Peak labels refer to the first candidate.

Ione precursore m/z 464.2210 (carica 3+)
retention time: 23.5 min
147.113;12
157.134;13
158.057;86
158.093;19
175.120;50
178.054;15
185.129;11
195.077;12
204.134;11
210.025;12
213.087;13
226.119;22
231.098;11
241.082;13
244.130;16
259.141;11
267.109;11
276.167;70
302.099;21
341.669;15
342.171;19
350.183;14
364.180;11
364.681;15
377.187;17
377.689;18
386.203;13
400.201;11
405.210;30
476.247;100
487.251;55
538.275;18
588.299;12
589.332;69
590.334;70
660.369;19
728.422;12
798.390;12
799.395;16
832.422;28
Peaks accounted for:
y1 147.113
y4 487.251
y4++ 244.130
y5 588.299
y7 832.422
y9++ 538.275
b2-H2O 241.082
a2 231.098
Ranking:
- EEGDKPFTPQDK | 0.90
Molecular formula: C60H91N15O23
Calculated mass: 1389.6412 Da
Precursor error: -0.0 ppm
Matched intensity: 16%
Cleavages seen: 5 of 11
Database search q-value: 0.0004
Source protein: Cyanobacterial-type MPBQ/MSBQ methyltransferase (CHLRE_14g624350v5, Q6WEE4)
Protein positions: 292-303
Precursor neutral mass: 1389.641 Da
Stretches of unproven order: E1-G3, D4-K5, P6-F7, P9-D11

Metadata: Sample organism: Chlamydomonas reinhardtii. Proteins were proteolysed with trypsin. The spectra were recorded on Orbitrap Exploris 480.